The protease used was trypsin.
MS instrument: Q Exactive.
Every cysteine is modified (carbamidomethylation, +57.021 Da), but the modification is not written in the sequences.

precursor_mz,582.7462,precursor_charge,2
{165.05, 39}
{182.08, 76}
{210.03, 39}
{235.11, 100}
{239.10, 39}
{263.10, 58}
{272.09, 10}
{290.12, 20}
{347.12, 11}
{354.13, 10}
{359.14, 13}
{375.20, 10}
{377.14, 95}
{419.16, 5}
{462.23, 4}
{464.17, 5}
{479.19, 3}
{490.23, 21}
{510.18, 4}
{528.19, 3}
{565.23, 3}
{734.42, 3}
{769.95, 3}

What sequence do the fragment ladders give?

The precursor appears at m/z 582.7462 with charge 2+; its neutral mass is 1163.478 Da.

y ions: C-terminus first, starting mass water plus a proton (19.018):
y1 182.08: +163.06 = Y
y2 239.10: +57.02 = G
y3 354.13: +115.03 = D
y5 528.19: +174.06 = tentatively S + S
From the final y ion to the whole peptide (MH+): 636.30 = a gap of unknown composition

The b-ion series, read from the N-terminus, with a start of 1.007 (one proton):
b2 263.10: +262.09 = a gap that could be D + F, or M + M
b3 377.14: +114.04 = N
b4 490.23: +113.09 = L/I

b 490.23 plus y 528.19 differs from the neutral mass plus two protons by 147.07 = F

Reading, N- to C-terminus: [262.09 Da]NLF[174.06 Da]DGY (unresolved stretches are given as masses). Read L as L or I.

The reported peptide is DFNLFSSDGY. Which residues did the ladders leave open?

262.09 = DF (calculated 262.095)
174.06 = SS (calculated 174.064)
Its calculated mass is 1163.477 Da, and the precursor gives 1163.478.

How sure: almost certain, 99%
Annotation:
182.08: y1+ +Y
239.10: y2+ +G
354.13: y3+ +D
528.19: y5+ +SS
263.10: b2+ +DF
377.14: b3+ +N
490.23: b4+ +L
510.18: y5-H2O+
359.14: b3-H2O+
235.11: a2+
462.23: a4+
347.12: SSDG internal
375.20: FNL internal